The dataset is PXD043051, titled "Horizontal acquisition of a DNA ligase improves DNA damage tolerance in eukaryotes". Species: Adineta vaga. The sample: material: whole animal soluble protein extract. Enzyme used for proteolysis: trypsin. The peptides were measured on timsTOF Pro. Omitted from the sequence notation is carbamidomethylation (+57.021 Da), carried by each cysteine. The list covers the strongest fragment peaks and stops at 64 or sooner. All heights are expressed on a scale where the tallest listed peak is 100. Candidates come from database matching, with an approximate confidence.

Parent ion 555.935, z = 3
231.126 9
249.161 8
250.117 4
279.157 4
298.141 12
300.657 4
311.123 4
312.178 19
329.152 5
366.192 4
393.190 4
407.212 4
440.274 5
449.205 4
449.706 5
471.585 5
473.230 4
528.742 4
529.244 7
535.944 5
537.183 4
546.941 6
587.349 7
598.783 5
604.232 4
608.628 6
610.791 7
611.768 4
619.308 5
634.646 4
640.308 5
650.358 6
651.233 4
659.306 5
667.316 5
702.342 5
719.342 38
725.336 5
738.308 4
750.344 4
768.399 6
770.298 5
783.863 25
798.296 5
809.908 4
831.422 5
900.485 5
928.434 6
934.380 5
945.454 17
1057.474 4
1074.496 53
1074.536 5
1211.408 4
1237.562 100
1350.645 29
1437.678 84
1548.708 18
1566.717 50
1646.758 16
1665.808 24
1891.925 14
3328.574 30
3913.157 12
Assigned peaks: 312.18 is y(2) +HR | 440.27 is y(3) +K | 945.45 is y(7) | 473.23 is y(7)(2+) | 1074.50 is y(8) +E | 1237.56 is y(9) +Y | 1350.65 is y(10) +L | 1437.68 is y(11) +S | 719.34 is y(11)(2+) | 1566.72 is y(12) +E | 783.86 is y(12)(2+) | 928.43 is y(7)-NH3 | 1057.47 is y(8)-NH3 | 528.74 is y(8)-H2O(2+) | 529.24 is y(8)-NH3(2+) | 667.32 is y(10)-NH3(2+) | 1548.71 is y(12)-H2O | 298.14 is b(3)-H2O | 537.18 is int YEDE
Putative peptide: VESLYEDENFKHR (near certain)
Monoisotopic mass: 1664.7794 Da
Intensity explained: 62%
Bond coverage: 8 of 12
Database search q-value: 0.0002
Neutral mass: 1664.783 Da